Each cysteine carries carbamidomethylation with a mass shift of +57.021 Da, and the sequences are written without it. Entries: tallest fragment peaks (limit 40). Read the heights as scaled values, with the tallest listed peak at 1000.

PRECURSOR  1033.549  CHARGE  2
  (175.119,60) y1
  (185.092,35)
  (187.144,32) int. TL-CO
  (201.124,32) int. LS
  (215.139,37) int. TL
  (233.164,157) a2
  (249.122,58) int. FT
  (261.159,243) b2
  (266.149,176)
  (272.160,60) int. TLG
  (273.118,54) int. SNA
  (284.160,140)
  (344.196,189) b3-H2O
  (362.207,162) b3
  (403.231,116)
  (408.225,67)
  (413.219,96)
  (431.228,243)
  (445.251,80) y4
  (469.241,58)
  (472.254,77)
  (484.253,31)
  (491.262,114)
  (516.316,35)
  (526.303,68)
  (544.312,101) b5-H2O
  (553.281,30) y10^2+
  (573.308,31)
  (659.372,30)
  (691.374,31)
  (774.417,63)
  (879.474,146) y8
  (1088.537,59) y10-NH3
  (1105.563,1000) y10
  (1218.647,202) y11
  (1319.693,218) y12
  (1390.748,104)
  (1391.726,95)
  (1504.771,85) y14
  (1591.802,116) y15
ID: LFTLSNATLPEGYTLGNVR
Confidence in the match: 0.99
Modified residues: none
Formula: C93H148N24O29
Monoisotopic mass: 2065.0844 Da
Bond coverage: 10 of 18
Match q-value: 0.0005
Measured neutral mass: 2065.083 Da

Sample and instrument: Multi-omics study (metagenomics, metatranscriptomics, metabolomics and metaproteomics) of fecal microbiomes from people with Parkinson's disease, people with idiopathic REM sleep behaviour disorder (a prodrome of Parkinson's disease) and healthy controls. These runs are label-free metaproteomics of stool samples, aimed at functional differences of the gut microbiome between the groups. Enzymatic digestion was performed using trypsin. Acquired on Q Exactive HF.